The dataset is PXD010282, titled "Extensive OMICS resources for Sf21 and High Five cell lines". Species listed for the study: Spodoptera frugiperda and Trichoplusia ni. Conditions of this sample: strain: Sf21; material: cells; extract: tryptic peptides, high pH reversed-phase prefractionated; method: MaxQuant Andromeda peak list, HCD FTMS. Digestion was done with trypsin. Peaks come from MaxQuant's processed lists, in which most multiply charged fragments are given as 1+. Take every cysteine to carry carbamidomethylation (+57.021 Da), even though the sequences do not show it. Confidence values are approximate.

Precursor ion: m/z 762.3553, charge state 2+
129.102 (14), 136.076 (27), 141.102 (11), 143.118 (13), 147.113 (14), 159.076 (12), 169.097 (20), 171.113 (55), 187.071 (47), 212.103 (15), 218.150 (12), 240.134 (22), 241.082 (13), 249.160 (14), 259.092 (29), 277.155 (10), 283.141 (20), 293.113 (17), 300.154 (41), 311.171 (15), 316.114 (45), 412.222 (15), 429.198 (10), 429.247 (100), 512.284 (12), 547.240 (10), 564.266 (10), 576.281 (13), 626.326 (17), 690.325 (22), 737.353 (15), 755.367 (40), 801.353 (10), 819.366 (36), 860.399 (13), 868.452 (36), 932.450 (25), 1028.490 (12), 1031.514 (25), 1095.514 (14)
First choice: LGEEYIENM[+15.9949]PNAK - 99%
Molecular formula: C65H102N16O24S
Calculated mass: 1522.6974 Da
Mass error: -0.9 ppm
Explained intensity: 86%
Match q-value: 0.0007
Marked peaks: 147.113 (y1) | 218.150 (y2) | 429.247 (y4) | 576.281 (y5) | 690.325 (y6) | 819.366 (y7) | 932.450 (y8) | 1095.514 (y9) | 171.113 (b2) | 300.154 (b3) | 429.198 (b4) | 129.102 (y1-H2O) | 412.222 (y4-NH3) | 512.284 (y5-CH4SO) | 626.326 (y6-CH4SO) | 755.367 (y7-CH4SO) | 801.353 (y7-H2O) | 868.452 (y8-CH4SO) | 1031.514 (y9-CH4SO) | 143.118 (a2) | 159.076 (int(GE-CO)) | 187.071 (int(GE)) | 212.103 (int(PN)) | 241.082 (int(EE-H2O)) | 249.160 (int(YI-CO)) | 259.092 (int(EE)) | 277.155 (int(YI)) | 283.141 (int(PNA)) | 293.113 (int(EY)) | 316.114 (int(GEE)) | 136.076 (imm Y)